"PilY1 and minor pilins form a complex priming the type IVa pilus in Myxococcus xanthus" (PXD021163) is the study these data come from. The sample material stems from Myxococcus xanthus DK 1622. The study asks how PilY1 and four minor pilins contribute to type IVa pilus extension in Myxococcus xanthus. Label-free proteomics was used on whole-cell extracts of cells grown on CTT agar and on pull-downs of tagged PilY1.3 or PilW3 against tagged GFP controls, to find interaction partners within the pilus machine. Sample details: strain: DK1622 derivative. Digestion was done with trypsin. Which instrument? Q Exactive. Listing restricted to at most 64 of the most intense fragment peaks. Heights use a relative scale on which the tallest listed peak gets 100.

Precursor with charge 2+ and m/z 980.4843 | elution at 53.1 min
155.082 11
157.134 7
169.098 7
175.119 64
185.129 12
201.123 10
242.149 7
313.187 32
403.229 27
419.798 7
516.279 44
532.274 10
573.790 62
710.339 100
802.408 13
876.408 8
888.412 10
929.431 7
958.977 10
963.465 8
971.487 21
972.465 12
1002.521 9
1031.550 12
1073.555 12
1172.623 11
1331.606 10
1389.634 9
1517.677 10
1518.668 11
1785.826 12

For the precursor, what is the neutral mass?
1958.954 Da, found by subtracting 1.00728 from the m/z and multiplying the difference by 2.

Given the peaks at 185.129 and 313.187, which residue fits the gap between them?
Gap of 128.058 observed, consistent with residue mass 128.059 for glutamine (Q).

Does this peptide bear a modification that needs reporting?
No reportable modification.

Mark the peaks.
a2 at 157.134; y1 at 175.119; b2 at 185.129; internal-LQ at 242.149; b3 at 313.187; y3 at 403.229; y8²⁺ at 516.279; y4 at 532.274; y9²⁺ at 573.790; y12²⁺ at 710.339; y15²⁺ at 888.412; b9 at 929.431; precursor-H2O²⁺ at 971.487; y8 at 1031.550; y11-NH3 at 1331.606; y13-NH3 at 1517.677; y13-NH3 iso1 at 1518.668; b16 at 1785.826

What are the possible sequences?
{"ALQLDASDDTLREEVER": "99%"}

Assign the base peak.
The ion observed at m/z 710.339 is y12²⁺. It represents the last 12 residues (ASDDTLREEVER), charge 2+.

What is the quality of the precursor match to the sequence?
The calculated m/z comes out at 980.4845, for an error of -0.2 ppm.

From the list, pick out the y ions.
y1, y3, y4, y8, y9, y12 and y15.

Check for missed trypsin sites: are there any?
1: after R12.